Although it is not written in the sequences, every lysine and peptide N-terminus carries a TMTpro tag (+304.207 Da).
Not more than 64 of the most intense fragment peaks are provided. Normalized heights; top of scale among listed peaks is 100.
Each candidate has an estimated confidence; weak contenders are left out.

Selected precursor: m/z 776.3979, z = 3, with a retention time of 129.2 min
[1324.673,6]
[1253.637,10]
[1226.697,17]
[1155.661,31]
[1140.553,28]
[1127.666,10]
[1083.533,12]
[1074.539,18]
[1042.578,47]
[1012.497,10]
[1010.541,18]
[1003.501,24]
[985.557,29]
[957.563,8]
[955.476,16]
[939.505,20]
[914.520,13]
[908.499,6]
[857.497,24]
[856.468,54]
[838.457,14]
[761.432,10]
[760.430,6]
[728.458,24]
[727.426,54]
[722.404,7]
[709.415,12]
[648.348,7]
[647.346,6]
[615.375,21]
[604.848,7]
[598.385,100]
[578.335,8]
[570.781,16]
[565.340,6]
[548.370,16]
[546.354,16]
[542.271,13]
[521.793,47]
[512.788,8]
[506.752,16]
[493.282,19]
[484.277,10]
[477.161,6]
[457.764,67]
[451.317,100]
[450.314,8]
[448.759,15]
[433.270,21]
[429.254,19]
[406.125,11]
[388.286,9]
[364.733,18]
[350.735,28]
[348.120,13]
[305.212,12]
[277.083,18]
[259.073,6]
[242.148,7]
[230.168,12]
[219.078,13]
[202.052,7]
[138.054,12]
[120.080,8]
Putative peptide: QLS[Phospho]LEGAGLAM[Oxidation]EEFK
Probability: 0.99
Chemical formula: C87[13C]14H166N19[15N]4O34PS
Precursor error: -2.5 ppm
Precursor neutral mass: 2326.172 Da
Residues whose order the peaks leave open: S3-E5
Ions assigned:
- 451.317: y(1) +K
- 598.385: y(2) +F
- 727.426: y(3) +E
- 856.468: y(4) +E
- 1003.501: y(5) +M[Oxidation]
- 1074.539: y(6) +A
- 433.270: b(1) +Q
- 546.354: b(2) +L
- 955.476: b(5) +S[Phospho]LE
- 1012.497: b(6) +G
- 1083.533: b(7) +A
- 1140.553: b(8) +G
- 1253.637: b(9) +L
- 1324.673: b(10) +A
- 709.415: y(3)-H2O
- 838.457: y(4)-H2O
- 939.505: y(5)-CH4SO
- 1010.541: y(6)-CH4SO
- 615.375: b(3)-H3PO4
- 728.458: b(4)-H3PO4
- 857.497: b(5)-H3PO4
- 914.520: b(6)-H3PO4
- 985.557: b(7)-H3PO4
- 1042.578: b(8)-H3PO4
- 1155.661: b(9)-H3PO4
- 1226.697: b(10)-H3PO4
- 219.078: internal AM[Oxidation]
- 242.148: internal AGL
- 259.073: internal M[Oxidation]E-H2O
- 277.083: internal M[Oxidation]E
- 348.120: internal AM[Oxidation]E
- 406.125: internal M[Oxidation]EE
- 477.161: internal AM[Oxidation]EE
- 120.080: Imm-F
- 305.212: intact tag

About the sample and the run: Recorded for this sample: fraction: 7. Proteins were cut into peptides with trypsin. Fragmentation used: HCD.